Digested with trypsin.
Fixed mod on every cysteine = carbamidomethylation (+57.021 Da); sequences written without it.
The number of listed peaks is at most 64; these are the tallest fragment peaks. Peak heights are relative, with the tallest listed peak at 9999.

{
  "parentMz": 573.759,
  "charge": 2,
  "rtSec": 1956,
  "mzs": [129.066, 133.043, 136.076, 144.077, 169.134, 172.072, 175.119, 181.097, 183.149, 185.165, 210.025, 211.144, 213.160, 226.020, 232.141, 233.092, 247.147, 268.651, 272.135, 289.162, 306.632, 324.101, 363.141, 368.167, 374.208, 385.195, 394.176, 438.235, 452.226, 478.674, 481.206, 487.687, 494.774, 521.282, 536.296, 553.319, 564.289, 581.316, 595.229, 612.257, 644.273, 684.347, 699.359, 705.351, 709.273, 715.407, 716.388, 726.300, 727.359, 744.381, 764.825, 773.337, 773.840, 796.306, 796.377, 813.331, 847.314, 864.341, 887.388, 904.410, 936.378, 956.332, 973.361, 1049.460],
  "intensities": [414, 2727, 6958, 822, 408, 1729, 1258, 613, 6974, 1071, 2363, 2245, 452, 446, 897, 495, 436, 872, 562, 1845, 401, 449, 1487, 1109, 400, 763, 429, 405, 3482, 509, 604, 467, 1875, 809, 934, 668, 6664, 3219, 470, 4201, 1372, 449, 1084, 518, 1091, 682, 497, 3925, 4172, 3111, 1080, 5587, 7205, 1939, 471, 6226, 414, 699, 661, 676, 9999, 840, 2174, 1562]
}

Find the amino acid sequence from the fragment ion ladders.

Precursor m/z = 573.759, charge = 2+, neutral mass = 1145.503 Da.

Stepping through the y ions from the C-terminus, beginning from water plus a proton (19.018):
y 394.176: +375.158 = a gap (residues unknown)
y 481.206: +87.030 = S
y 644.273: +163.067 = Y
y 936.378: +292.105 = a gap that fits E + Y (order open)
y 1049.460: +113.082 = L/I
Beyond the last y ion, up to the whole peptide (MH+): 97.05 = P

b ions read from the N-terminal end; the starting point is a proton (1.007):
b2 211.144: +210.137 = a gap that fits L/I + P (order open)
b3 374.208: +163.064 = Y

The complement of y 644.273 lies 129.04 from b 374.208: E

Putting the steps together: PLYEYS(375.158 Da). This is not a full sequence. Read L as L or I.

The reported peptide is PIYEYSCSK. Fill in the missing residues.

- C(cam)SK: calculated 375.158, observed 375.158
The whole peptide comes to 1145.506 Da, against 1145.503 measured.

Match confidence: 99%
Peak labels: {"133.043": "C(cam) immonium", "136.076": "Y immonium", "183.149": "a2", "211.144": "b2", "374.208": "b3", "394.176": "y3", "481.206": "y4", "644.273": "y5", "936.378": "y7", "1049.460": "y8"}